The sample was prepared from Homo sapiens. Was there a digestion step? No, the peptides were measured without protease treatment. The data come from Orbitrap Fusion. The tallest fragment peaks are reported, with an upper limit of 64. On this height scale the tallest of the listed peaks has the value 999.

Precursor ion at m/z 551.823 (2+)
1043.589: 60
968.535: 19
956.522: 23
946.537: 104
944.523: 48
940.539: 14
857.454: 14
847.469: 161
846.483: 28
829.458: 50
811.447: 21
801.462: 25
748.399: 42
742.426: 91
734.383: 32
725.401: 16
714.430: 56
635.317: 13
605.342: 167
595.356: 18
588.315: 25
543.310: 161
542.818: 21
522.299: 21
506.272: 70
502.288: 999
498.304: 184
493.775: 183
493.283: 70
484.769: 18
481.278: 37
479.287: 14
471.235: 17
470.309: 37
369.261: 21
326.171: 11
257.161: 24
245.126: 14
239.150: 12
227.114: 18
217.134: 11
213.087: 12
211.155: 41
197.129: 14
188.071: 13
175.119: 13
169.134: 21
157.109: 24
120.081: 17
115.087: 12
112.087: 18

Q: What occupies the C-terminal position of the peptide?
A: Valine (V).

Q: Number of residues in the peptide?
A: A total of 9 residues.

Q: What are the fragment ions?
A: 605.342 [y5]; 734.383 [y6]; 847.469 [y7]; 946.537 [y8]; 369.261 [b3]; 498.304 [b4]; 595.356 [b5]; 742.426 [b6]; 829.458 [b7]; 493.283 [b8++]; 257.161 [y2-NH3]; 588.315 [y5-NH3]; 239.150 [b2-NH3]; 481.278 [b4-NH3]; 725.401 [b6-NH3]; 811.447 [b7-H2O]; 968.535 [b8-NH3]; 484.769 [b8-NH3++]; 470.309 [a4]; 714.430 [a6]; 801.462 [a7]; 542.818 [prec-H2O++]; 543.310 [prec-NH3++]; 112.087 [imm. R-NH3]; 120.081 [imm. F]

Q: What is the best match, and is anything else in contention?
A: RVIEPFSRV [0.99]